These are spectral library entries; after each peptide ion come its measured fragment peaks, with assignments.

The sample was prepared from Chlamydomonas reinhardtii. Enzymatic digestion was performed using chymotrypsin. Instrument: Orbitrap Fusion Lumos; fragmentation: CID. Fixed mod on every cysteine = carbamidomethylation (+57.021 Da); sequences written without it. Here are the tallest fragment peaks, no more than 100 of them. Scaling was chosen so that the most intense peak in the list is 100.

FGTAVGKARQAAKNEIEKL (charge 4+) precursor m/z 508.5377
158.081 -- 7
166.086 -- 6
201.123 -- 12
205.097 -- 7 b2
210.025 -- 6
228.134 -- 8 internal AVG
229.118 -- 6
391.652 -- 8
421.211 -- 17
443.591 -- 13
449.009 -- 5
452.912 -- 12
453.014 -- 58
453.266 -- 48
457.516 -- 16 y17(4+)
457.768 -- 11 y17(4+) 13C
463.267 -- 6
467.518 -- 5
470.746 -- 34
471.773 -- 9 y18(4+)
472.023 -- 8 y18(4+) 13C
475.768 -- 6
480.931 -- 12
483.875 -- 6
484.323 -- 5
486.271 -- 8
486.605 -- 46
486.783 -- 7
491.063 -- 7
492.046 -- 8
492.662 -- 6
493.030 -- 9
493.287 -- 7
493.944 -- 9
495.529 -- 8
495.930 -- 11
496.260 -- 11
496.602 -- 23
498.604 -- 6
498.756 -- 5
499.276 -- 9
499.534 -- 22
499.742 -- 9
499.783 -- 57 b10-H2O(2+)
500.032 -- 31
501.600 -- 8
501.934 -- 65
502.323 -- 11 y4
504.036 -- 26 precursor-H2O(4+)
504.287 -- 19 precursor-NH3(4+)
511.256 -- 5
519.302 -- 20 y14(3+)
552.324 -- 24 y15(3+)
564.826 -- 14
565.993 -- 8
572.316 -- 5 y10(2+)
576.004 -- 34 y16(3+)
583.392 -- 29
585.320 -- 6
591.323 -- 7 b17(3+)
598.334 -- 5
599.996 -- 7
609.686 -- 45 y17(3+)
612.365 -- 8
612.976 -- 9
613.309 -- 13
617.648 -- 6
618.981 -- 61
619.314 -- 100
621.369 -- 28
622.691 -- 16
628.013 -- 12
628.693 -- 54 y18(3+)
628.829 -- 5
631.371 -- 7 y5
633.020 -- 20
634.018 -- 48 b18(3+)
634.864 -- 9 b13-H2O(2+)
639.369 -- 6
640.022 -- 37
642.825 -- 5
643.871 -- 20 b13(2+)
647.884 -- 40
648.384 -- 41
655.880 -- 9
664.884 -- 61
669.858 -- 7
670.877 -- 8
678.364 -- 8
678.863 -- 18
682.462 -- 15
690.388 -- 28
696.394 -- 15
696.897 -- 17
697.352 -- 9
731.407 -- 10
782.293 -- 8
813.458 -- 7
844.493 -- 6
886.481 -- 6 b17(2+)
Est. probability: 0.95

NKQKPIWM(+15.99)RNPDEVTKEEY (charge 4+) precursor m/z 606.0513
182.080 -- 8 y1
281.149 -- 15
363.204 -- 8
466.231 -- 8
483.623 -- 10
483.956 -- 15
485.739 -- 15
486.242 -- 22
487.929 -- 9
501.276 -- 9
501.770 -- 14
503.255 -- 14
503.589 -- 18
506.762 -- 11
508.929 -- 46 b12(3+)
515.271 -- 34
515.765 -- 51
545.961 -- 10
546.268 -- 11
550.990 -- 12
551.942 -- 15 b13(3+)
556.280 -- 8
556.531 -- 15
556.990 -- 11
559.285 -- 24
560.783 -- 28
561.033 -- 14
562.306 -- 14
562.993 -- 9
564.325 -- 15
565.288 -- 12
565.785 -- 17
573.277 -- 19
575.979 -- 13
577.542 -- 10 y18(4+)
577.791 -- 16 y18(4+) 13C
578.044 -- 12 y18(4+) 13C2
579.289 -- 9
580.037 -- 13
580.287 -- 34
580.538 -- 30
584.685 -- 8
584.966 -- 10 b14(3+)
585.789 -- 16
586.048 -- 26
586.297 -- 19
590.051 -- 70 precursor-CH4SO(4+)
590.302 -- 100 precursor-CH4SO(4+) 13C
590.553 -- 73 precursor-CH4SO(4+) 13C2
593.286 -- 20
593.537 -- 12
596.789 -- 26
597.043 -- 12
597.294 -- 69
597.544 -- 47
599.650 -- 13
600.321 -- 11
601.078 -- 22
601.793 -- 32 precursor-NH3(4+)
602.047 -- 22 precursor-NH3(4+) 13C
612.009 -- 13
612.344 -- 20
616.024 -- 8
616.359 -- 24
641.635 -- 12 y15(3+)
642.306 -- 9
648.344 -- 9
669.309 -- 27 y5
674.308 -- 10
684.334 -- 16 y16(3+)
685.003 -- 11
698.357 -- 9
700.347 -- 9
704.359 -- 9 b17(3+)
705.029 -- 9
721.017 -- 15
721.348 -- 52
724.427 -- 9
724.928 -- 27
725.432 -- 31
727.021 -- 45 y17(3+)
741.702 -- 11
747.374 -- 15 b18(3+)
763.842 -- 13 y12(2+)
768.376 -- 15 y6
773.046 -- 11
794.454 -- 10
802.369 -- 17
827.409 -- 14 b13(2+)
827.909 -- 17 b13(2+) 13C
856.880 -- 16 y13(2+)
897.417 -- 31 y7
901.435 -- 14
924.032 -- 9
931.456 -- 31
961.952 -- 9 y15(2+)
971.477 -- 9
994.568 -- 8
1000.505 -- 10
1030.524 -- 66
Est. probability: 0.99

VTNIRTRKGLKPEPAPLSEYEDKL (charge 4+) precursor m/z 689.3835
210.025 -- 8
310.023 -- 24
327.050 -- 36
366.139 -- 4
375.224 -- 5 y3
411.187 -- 9
455.251 -- 4
459.266 -- 6
462.021 -- 9
479.046 -- 100
492.632 -- 4
498.634 -- 5 b13(3+)
498.970 -- 6 b13(3+) 13C
503.759 -- 4
508.240 -- 3
530.986 -- 7 b14(3+)
533.264 -- 4
538.269 -- 4 y9-H2O(2+)
544.310 -- 5
545.336 -- 7
546.243 -- 8
547.275 -- 45 y9(2+)
548.996 -- 3
549.782 -- 8
552.766 -- 5
553.302 -- 6
554.665 -- 76 b15(3+)
569.016 -- 5
585.314 -- 6
587.015 -- 13 b16(3+)
590.807 -- 4
592.261 -- 4
598.646 -- 4
599.277 -- 27
599.316 -- 22
600.290 -- 11
621.295 -- 3
621.355 -- 7
621.501 -- 5
621.557 -- 7
621.806 -- 8
622.052 -- 8
623.314 -- 5
624.710 -- 24 b17(3+)
624.828 -- 7
625.322 -- 4
631.322 -- 9 y11(2+)
634.400 -- 3 b11(2+)
634.907 -- 3 b11(2+) 13C
635.128 -- 5
635.525 -- 9
635.724 -- 6
644.836 -- 5
649.322 -- 5 y5-H2O
653.721 -- 11 b18(3+)
661.114 -- 5
666.620 -- 4
666.758 -- 5
667.328 -- 12 y5
668.051 -- 4
671.311 -- 8
673.051 -- 10
673.347 -- 5
680.332 -- 28
680.632 -- 4
680.776 -- 4
681.286 -- 5
682.358 -- 3
683.355 -- 5
696.736 -- 10 b19(3+)
697.070 -- 18 b19(3+) 13C
742.849 -- 5
747.449 -- 25 b13(2+)
751.093 -- 9 b20(3+)
765.879 -- 5
777.716 -- 5
778.788 -- 4
788.097 -- 4
794.104 -- 45 b21(3+)
796.373 -- 9 y6
826.439 -- 4
831.494 -- 66 b15(2+)
832.432 -- 42
832.511 -- 10
832.781 -- 43
852.513 -- 3
859.458 -- 4
875.145 -- 8 b23(3+)
883.402 -- 22 y7
907.450 -- 3
930.500 -- 4
960.442 -- 4
996.485 -- 8 y8
1006.512 -- 12
1013.478 -- 13
1093.542 -- 39 y9
1098.556 -- 5
1118.580 -- 5
1132.540 -- 5
1261.632 -- 4 y11
Est. probability: 0.99